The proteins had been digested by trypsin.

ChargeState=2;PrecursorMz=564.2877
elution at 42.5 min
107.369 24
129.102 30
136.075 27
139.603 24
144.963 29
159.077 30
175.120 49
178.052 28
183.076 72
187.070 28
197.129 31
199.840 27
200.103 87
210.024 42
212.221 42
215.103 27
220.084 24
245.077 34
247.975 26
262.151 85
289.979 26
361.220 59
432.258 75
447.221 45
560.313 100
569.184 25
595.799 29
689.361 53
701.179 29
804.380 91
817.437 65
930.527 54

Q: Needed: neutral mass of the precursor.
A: 1126.561 Da, i.e. (m/z − 1.00728) × 2.

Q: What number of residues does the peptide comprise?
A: The peptide is 10 residues long.

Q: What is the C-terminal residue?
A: Arginine (R).

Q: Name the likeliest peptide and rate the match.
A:
1) [-17.0265]-QLVDEQAVSR (near certain, 99%)

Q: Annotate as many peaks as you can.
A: 175.120 (y1); 262.151 (y2); 361.220 (y3); 432.258 (y4); 560.313 (y5); 689.361 (y6); 804.380 (y7); 197.129 (a2)

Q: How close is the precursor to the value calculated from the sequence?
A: Theory gives m/z 564.2882; the error is then -0.9 ppm.

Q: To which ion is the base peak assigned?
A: m/z 560.313 = y5; the last 5 residues (QAVSR), charge 1+.